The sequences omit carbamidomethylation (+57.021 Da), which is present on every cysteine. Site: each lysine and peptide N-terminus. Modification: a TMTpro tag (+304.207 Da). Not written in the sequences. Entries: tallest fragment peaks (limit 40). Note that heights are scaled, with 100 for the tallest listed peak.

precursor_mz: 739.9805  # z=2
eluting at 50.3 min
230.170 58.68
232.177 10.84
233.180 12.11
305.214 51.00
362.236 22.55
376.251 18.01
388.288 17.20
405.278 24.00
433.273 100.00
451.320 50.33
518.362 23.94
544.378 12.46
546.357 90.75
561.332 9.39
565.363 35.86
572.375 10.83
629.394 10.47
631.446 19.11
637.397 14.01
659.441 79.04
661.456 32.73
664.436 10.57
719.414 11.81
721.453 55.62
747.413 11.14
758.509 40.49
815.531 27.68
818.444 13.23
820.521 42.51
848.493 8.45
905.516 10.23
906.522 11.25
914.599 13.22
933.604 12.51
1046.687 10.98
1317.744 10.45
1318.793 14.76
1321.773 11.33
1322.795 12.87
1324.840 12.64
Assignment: QLIVGVNK
P(correct): 95%
Formula: C55[13C]14H121N13[15N]4O17
Calculated monoisotopic mass: 1477.9477 Da
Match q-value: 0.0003
Observed mass: 1477.946 Da
Marked peaks: {"intact tag": 305.21, "a1": 405.28, "b1": 433.27, "y1": 451.32, "a2": 518.36, "b2": 546.36, "y2": 565.36, "a3": 631.45, "b3": 659.44, "y3": 664.44, "y4": 721.45, "b4": 758.51, "b5": 815.53, "y5": 820.52, "b6": 914.60, "y6": 933.60, "y7": 1046.69}
Probable co-eluting peptide: GPLGPNWK [z=2] - b3 572.38, b4 629.39, y2 637.40, y4 848.49, y5 905.52

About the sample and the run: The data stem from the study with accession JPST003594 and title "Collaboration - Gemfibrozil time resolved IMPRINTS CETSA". Organism: Homo sapiens. The peptides come from proteins digested with trypsin. Fragmentation: HCD; instrument: Q Exactive.